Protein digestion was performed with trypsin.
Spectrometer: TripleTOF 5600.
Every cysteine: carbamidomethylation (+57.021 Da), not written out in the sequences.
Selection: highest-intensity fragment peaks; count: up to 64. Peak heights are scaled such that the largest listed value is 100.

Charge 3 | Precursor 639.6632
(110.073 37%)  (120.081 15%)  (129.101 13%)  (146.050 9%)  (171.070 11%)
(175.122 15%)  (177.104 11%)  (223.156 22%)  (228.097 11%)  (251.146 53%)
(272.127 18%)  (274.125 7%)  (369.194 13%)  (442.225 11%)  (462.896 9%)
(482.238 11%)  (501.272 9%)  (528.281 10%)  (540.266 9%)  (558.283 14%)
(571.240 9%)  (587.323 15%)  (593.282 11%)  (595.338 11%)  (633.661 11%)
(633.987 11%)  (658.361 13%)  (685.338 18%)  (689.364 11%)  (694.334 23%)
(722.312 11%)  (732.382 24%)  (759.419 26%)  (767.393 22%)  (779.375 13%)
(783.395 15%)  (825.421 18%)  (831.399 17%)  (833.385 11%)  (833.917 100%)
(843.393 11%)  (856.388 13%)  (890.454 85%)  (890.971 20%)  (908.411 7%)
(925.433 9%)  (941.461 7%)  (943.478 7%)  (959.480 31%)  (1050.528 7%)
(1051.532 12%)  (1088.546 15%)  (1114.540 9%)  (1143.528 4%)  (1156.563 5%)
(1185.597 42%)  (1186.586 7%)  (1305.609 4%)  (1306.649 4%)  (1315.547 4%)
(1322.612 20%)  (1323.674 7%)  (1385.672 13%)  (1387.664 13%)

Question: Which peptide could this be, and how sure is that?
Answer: HLTSRHPEAETAQNAVR (confident)

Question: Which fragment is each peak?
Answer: y1 175.122, y5 587.323, y6 658.361, y7 759.419, y9 959.480, y10 1088.546, y11 1185.597, y14^2+ 783.395, y15^2+ 833.917, y16^2+ 890.454, b2 251.146, b5 595.338, b6 732.382, y12-NH3 1305.609, b8-NH3 941.461, a2 223.156, p-H2O^3+ 633.661, p-NH3^3+ 633.987, imm H 110.073

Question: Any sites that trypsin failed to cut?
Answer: Yes, 1: after R5.

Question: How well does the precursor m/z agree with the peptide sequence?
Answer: Error in ppm: +3.4 (calculated m/z 639.6610).

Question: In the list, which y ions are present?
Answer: y1, y5, y6, y7, y9, y10, y11, y14, y15 and y16.